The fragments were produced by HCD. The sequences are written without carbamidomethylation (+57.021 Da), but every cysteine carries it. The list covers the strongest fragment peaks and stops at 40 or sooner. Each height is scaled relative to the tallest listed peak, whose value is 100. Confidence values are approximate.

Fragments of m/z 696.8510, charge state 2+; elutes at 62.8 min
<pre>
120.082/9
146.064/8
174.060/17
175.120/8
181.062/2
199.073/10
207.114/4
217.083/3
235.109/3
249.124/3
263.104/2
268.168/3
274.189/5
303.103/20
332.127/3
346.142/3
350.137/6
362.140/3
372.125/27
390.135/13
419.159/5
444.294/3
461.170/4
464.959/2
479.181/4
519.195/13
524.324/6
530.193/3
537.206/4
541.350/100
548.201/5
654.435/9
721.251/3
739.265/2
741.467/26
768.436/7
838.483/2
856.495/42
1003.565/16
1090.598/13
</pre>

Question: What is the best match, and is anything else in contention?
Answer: (+42.01)-MESFDSIPGLVR, secure

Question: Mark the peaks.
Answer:
imm(F): 120.082
a_1: 146.064
b_1: 174.060
y_1: 175.120
int(ES-18): 199.073
int(SF-28): 207.114
int(ES): 217.083
int(SF): 235.109
int(FD): 263.104
int(IPG): 268.168
y_2: 274.189
b_2: 303.103
int(SFD-18): 332.127
int(SFD): 350.137
a_3: 362.140
b_3-18: 372.125
b_3: 390.135
y_4: 444.294
int(ESFD): 479.181
b_4-18: 519.195
y_5-17: 524.324
b_4: 537.206
y_5: 541.350
y_6: 654.435
b_6-18: 721.251
b_6: 739.265
y_7: 741.467
y_8-18: 838.483
y_8: 856.495
y_9: 1003.565
y_10: 1090.598

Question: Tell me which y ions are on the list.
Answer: y1, y2, y4, y5, y6, y7, y8, y9 and y10.

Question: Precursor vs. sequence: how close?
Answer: Theoretical m/z 696.8450; mass error +8.6 ppm.

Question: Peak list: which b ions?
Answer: b1, b2, b3, b4 and b6.

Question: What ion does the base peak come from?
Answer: The ion y_5 gives the peak at m/z 541.350; it corresponds to the last 5 residues (PGLVR), charge 1+.